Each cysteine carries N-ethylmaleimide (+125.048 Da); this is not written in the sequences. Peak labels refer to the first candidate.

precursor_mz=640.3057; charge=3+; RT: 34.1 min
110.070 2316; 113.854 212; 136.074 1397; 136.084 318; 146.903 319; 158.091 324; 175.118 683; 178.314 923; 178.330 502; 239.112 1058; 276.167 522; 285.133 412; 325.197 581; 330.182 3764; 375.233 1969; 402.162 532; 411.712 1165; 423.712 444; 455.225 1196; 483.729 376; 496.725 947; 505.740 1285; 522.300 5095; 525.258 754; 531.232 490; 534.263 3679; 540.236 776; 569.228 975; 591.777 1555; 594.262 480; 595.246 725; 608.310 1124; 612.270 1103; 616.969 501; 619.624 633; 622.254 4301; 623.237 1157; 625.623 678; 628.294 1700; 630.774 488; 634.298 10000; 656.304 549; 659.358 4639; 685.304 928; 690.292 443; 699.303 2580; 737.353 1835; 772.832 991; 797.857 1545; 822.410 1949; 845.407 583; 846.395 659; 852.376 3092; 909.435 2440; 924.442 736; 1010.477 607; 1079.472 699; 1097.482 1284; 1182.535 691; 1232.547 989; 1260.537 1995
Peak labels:
175.118 → y1+
276.167 → y2+
375.233 → y3+
522.300 → y4+
659.358 → y5+
330.182 → y5++
822.410 → y6+
411.712 → y6++
909.435 → y7+
455.225 → y7++
534.263 → y9++
1182.535 → y10+
591.777 → y10++
656.304 → y11++
797.857 → y14++
924.442 → y16++
325.197 → b3+
608.310 → b6+
737.353 → b7+
852.376 → b8+
1097.482 → b11+
1260.537 → b12+
630.774 → b12++
699.303 → b13++
772.832 → b14++
158.091 → y1-NH3+
525.258 → y9-H2O++
496.725 → b10-H2O++
1079.472 → b11-H2O+
540.236 → b11-H2O++
622.254 → b12-NH3++
690.292 → b13-H2O++
1232.547 → a12+
634.298 → prec-H2O+++
285.133 → int(HF)
110.070 → imm H
136.074 → imm Y
Peptide matches:
- APRPGEEN(deam)GTSYHFVTR | 99%
Chemical formula: C83H123N25O28; Explained intensity: 80%; Cleavages seen: 12 of 16; Precursor neutral mass: 1917.895 Da; Residues whose order the peaks leave open: P2-R3, P4-E6, G9-T10

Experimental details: The study covers Yarrowia lipolytica and Rhodotorula toruloides. Experimental condition: strain: IFO0880; material: cells; method: label-free data-dependent acquisition, Orbitrap Fusion Lumos. The proteins had been digested by trypsin. The spectra were recorded with HCD fragmentation.